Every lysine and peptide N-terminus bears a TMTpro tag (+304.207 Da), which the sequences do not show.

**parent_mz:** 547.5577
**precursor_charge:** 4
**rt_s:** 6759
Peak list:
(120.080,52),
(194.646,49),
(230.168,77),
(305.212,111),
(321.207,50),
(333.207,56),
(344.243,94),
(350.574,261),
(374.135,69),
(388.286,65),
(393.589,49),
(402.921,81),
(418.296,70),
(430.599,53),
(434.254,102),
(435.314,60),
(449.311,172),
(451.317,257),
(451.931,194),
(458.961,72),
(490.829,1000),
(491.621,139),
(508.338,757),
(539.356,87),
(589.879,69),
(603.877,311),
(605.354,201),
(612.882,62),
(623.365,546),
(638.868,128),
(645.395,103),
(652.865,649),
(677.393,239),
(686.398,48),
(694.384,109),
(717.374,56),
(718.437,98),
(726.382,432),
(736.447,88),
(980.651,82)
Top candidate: ILRPLT[+79.9663]PEM[+15.9949]IDGK
Conf.: confident
Modifications: phosphorylation on T6 and oxidation on M9 | Measured neutral mass: 2186.202 Da | Residues whose order the peaks leave open: L2-R3, P4-L5, T6-E8
Ions assigned: intact tag 305.212, b3(2+) 344.243, internal-PEM[+15.9949] 374.135, b1 418.296, b5(2+) 449.311, y1 451.317, b6-98(2+) 490.829, y2 508.338, b7-98(2+) 539.356, b8-98(2+) 603.877, y3-18 605.354, y3 623.365, b8(2+) 652.865, b9-98(2+) 677.393, b9-18(2+) 717.374, y4-18 718.437, b9(2+) 726.382, y4 736.447, b6-98 980.651

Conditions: The sample: fraction: 5. Proteins were digested with trypsin. Note that fragmentation was by HCD.